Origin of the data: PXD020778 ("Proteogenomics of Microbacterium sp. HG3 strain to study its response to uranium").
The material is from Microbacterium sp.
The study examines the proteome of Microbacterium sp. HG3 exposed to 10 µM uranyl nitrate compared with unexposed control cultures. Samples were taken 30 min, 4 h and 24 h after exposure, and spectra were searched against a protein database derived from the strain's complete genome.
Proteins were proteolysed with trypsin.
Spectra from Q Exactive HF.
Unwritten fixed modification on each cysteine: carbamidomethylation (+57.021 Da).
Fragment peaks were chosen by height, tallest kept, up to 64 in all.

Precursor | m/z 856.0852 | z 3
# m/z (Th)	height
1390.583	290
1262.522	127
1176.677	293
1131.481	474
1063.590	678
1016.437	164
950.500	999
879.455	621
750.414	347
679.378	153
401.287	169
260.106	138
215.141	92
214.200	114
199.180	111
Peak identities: 401.287 -> y3 +LIR | 679.378 -> y5 +YD | 750.414 -> y6 +A | 879.455 -> y7 +E | 950.500 -> y8 +A | 1063.590 -> y9 +I | 1176.677 -> y10 +L | 1016.437 -> b9 | 1131.481 -> b10 +D | 1262.522 -> b11 +M | 1390.583 -> b12 +Q | 260.106 -> int. MQ
Best candidate: MVHN[Deamidated]GIEYADMQLIAEAYDLIR
Confidence: moderate
Close rivals: nothing close
Observed mass: 2565.234 Da